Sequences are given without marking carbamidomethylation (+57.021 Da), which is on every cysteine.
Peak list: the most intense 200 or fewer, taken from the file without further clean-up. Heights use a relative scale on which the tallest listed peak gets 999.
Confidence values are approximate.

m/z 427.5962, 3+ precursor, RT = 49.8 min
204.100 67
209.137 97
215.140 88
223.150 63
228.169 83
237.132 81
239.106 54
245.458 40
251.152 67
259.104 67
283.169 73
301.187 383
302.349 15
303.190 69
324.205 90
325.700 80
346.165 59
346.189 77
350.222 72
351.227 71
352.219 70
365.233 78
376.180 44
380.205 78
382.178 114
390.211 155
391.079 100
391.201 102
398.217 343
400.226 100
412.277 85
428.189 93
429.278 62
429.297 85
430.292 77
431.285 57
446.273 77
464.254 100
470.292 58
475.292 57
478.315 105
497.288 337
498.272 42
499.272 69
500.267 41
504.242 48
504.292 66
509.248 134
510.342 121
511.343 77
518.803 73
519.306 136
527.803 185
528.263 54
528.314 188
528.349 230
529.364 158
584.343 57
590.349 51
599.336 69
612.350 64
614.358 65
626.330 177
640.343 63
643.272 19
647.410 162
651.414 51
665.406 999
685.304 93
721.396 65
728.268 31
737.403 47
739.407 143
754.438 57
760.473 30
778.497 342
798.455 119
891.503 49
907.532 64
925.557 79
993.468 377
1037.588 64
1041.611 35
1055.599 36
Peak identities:
301.19	y3
429.28	y4
215.14	y4^2+
528.35	y5
665.41	y6
778.50	y7
925.56	y8
527.80	y9^2+
584.34	y10^2+
1037.59	y9-NH3
518.80	y9-H2O^2+
398.22	FLH internal
497.29	FLHV internal
Candidate: IIEFLHVKPGK
Reliability: 0.99
PTMs: none
Molecular formula: C62H101N15O14
Calculated monoisotopic mass: 1279.7652 Da
Mass error: +1.2 ppm
Matched intensity: 36%
Species: Flavobacterium johnsoniae
Order not fixed by the main ion series: P9-K11

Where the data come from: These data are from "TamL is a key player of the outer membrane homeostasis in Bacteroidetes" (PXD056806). Species sampled: Flavobacterium johnsoniae. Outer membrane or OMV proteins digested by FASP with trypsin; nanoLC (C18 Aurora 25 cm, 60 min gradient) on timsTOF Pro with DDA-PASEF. Enzymatic digestion was performed using trypsin. What were the spectra measured on? timsTOF Pro.